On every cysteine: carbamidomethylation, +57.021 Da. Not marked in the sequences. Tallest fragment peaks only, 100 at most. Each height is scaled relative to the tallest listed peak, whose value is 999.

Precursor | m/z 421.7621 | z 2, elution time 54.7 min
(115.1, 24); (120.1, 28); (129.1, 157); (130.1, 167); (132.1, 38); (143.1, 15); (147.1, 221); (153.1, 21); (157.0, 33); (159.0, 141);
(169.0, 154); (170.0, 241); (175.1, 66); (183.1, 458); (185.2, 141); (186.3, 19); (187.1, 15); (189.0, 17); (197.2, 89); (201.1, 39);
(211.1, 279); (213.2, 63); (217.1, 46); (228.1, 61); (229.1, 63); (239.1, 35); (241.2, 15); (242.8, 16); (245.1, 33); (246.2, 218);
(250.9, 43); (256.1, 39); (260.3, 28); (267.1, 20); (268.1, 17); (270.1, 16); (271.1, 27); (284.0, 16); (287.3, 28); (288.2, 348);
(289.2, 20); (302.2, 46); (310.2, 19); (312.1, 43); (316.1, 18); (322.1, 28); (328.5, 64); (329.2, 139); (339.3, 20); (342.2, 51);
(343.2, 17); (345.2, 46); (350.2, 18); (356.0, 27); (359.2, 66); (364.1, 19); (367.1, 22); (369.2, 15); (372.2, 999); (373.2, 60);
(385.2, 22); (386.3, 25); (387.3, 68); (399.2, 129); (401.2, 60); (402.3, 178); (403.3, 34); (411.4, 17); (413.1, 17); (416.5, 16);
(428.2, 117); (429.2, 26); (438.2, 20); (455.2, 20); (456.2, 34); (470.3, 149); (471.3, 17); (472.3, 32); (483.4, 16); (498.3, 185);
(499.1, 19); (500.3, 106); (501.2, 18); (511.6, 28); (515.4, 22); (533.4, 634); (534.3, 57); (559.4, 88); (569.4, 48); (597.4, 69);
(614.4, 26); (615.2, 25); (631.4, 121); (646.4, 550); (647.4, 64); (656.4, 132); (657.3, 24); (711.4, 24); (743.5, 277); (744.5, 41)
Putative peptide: VPLMGVVK
ID confidence: almost certain, 99%
Mods: none
Formula: C39H71N9O9S
Precursor error: +0.1 ppm
Explained intensity: 49%
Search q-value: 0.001
Measured neutral mass: 841.510 Da
Annotated peaks:
147.1 → y1
246.2 → y2
345.2 → y3
402.3 → y4
533.4 → y5
646.4 → y6
743.5 → y7
372.2 → y7²⁺
197.2 → b2
498.3 → b5
597.4 → b6
129.1 → y1-H2O
130.1 → y1-NH3
385.2 → y4-NH3
169.0 → a2
470.3 → a5
403.3 → y4 iso1
499.1 → b5 iso1
534.3 → y5 iso1
647.4 → y6 iso1
744.5 → y7 iso1

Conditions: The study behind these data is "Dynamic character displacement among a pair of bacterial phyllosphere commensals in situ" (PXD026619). Organisms in this study: Rhizobium sp. Leaf68 and Sphingomonas sp. Leaf257. Peptides were generated by digestion with trypsin. Which instrument and fragmentation? Orbitrap Fusion and HCD. The fragment scans are low resolution (about ±0.5 m/z).